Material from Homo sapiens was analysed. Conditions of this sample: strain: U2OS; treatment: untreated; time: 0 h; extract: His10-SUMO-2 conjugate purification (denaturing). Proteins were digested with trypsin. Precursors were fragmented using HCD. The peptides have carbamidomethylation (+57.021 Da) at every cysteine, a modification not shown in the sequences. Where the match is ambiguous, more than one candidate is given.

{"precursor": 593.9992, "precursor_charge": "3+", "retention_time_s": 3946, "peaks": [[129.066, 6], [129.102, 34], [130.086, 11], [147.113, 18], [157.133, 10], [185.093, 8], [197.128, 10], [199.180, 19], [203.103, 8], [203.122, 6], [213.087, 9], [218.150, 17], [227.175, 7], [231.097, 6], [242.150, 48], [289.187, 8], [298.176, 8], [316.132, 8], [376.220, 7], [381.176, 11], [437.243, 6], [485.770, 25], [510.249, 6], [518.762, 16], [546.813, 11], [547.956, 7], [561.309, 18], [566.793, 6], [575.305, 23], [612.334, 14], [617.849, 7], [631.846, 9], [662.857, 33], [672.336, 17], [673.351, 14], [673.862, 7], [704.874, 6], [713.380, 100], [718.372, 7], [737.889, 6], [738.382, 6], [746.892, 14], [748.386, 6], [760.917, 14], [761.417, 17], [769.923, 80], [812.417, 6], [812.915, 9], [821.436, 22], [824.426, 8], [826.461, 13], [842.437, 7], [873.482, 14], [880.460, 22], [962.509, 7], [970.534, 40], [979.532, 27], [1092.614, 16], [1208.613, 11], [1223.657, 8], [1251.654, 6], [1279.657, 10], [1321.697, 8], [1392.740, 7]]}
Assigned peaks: [(129.066, "b2"), (129.102, "y1-H2O"), (130.086, "y1-NH3"), (147.113, "y1"), (185.093, "internal TT-H2O"), (199.180, "internal IL-CO"), (203.103, "internal TT"), (218.150, "y2"), (227.175, "internal IL"), (242.150, "b3"), (289.187, "y3"), (376.220, "y4"), (546.813, "y10(2+)"), (612.334, "y11(2+)"), (662.857, "y12(2+)"), (713.380, "y13(2+)"), (737.889, "b14-NH3(2+)"), (760.917, "y14-H2O(2+)"), (761.417, "y14-H2O(2+) M+1"), (769.923, "y14(2+)"), (826.461, "y15(2+)"), (880.460, "y8"), (962.509, "y9-NH3"), (979.532, "y9"), (1092.614, "y10"), (1223.657, "y11")]
Proposed peptide: GAILTTMLVSRNFSAAK
Confidence: almost certain, 99%
Lower-ranked matches: none
Molecular formula: C78H134N22O23S
Theoretical neutral mass: 1778.9713 Da
Mass error: +2.5 ppm
Share of listed intensity explained: 57%
Protein match: Calcium/calmodulin-dependent protein kinase type II subunit gamma (CAMK2G, Q13555)
Location: 302-318
Measured neutral mass: 1778.976 Da